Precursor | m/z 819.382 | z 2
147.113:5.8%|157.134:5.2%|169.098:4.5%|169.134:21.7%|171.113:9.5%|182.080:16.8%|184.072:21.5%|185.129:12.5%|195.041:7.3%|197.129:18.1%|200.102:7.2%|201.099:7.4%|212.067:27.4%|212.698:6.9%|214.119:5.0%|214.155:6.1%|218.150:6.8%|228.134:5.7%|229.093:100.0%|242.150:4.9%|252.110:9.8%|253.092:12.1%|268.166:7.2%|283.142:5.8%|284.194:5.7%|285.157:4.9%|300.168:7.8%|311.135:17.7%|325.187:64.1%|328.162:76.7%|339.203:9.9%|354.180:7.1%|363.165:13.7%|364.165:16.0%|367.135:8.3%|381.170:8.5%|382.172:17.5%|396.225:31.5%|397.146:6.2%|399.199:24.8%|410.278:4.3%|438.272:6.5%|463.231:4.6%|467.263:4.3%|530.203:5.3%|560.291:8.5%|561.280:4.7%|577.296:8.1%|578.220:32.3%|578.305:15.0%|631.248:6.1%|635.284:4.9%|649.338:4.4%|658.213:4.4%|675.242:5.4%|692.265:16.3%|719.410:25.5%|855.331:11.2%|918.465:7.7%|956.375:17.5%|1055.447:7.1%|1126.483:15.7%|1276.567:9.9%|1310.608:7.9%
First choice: NNVAIAVTYNHDGSY
ID confidence: confident
Other candidates: -
Modifications: none | Calculated monoisotopic mass: 1636.7481 Da | Explained intensity: 55% | Bonds covered: 10 of 14 | Source protein: Methylcrotonoyl-CoA carboxylase subunit alpha, mitochondrial (MCCC1, Q96RQ3) | Position in protein: 560-574 | Organism: Homo sapiens | Order not shown by the fragments: H11-S14
Matched peaks: int. AI-CO = 157.13 | int. VA = 171.11 | y1 = 182.08 | int. AI = 185.13 | a2 = 201.10 | b2-NH3 = 212.07 | int. NV = 214.12 | b2 = 229.09 | int. NH = 252.11 | int. HD = 253.09 | int. NVA = 285.16 | a3 = 300.17 | b3-NH3 = 311.14 | b3 = 328.16 | int. NHD = 367.14 | b4-NH3 = 382.17 | int. HDGS = 397.15 | b4 = 399.20 | int. YNHD = 530.20 | y5 = 578.22 | y6-NH3 = 675.24 | y6 = 692.27 | y7 = 855.33 | y8 = 956.38 | y9 = 1055.45 | y10 = 1126.48 | y12 = 1310.61

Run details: Source species: Homo sapiens. Sample conditions: material: cells; extract: streptavidin pull-down of biotinylated proteins. The protease here was trypsin. Acquired on Q Exactive HF. Note that fragments of known charge are reported as if singly charged.